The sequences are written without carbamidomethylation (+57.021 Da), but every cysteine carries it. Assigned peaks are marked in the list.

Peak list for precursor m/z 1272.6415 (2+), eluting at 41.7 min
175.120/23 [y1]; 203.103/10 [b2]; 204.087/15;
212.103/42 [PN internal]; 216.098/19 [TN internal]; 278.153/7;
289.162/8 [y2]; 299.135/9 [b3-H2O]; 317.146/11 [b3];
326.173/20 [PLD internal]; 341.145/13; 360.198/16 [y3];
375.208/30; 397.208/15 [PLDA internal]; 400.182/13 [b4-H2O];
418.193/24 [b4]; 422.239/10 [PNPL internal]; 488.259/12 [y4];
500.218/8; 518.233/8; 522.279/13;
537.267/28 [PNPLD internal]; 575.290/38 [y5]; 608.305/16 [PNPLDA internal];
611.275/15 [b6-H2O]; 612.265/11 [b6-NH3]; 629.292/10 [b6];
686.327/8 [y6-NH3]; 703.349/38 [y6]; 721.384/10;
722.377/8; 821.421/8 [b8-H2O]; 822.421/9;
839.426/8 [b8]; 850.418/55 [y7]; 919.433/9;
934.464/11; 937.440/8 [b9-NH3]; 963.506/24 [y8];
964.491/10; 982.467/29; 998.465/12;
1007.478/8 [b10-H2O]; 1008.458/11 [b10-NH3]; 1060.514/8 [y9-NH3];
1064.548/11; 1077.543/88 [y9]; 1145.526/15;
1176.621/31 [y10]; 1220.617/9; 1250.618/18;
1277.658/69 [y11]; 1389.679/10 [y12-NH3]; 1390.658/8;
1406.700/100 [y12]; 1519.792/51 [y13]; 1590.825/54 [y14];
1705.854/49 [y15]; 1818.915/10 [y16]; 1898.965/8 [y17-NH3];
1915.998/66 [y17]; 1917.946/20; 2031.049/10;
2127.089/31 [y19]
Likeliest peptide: TTNTPNPLDAIETVNLFQSQANR
Conf.: firm
PTMs: none
Molecular formula: C108H174N32O39
Calculated mass: 2543.2616 Da
Precursor error: +2.7 ppm
Share of listed intensity explained: 79%
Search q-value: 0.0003
Neutral mass: 2543.268 Da
Order not shown by the fragments: P5-N6

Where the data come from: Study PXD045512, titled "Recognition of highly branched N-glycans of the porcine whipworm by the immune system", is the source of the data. The sample was sourced from Trichuris suis. Enzyme: trypsin. For these measurements the instrument was Q Exactive.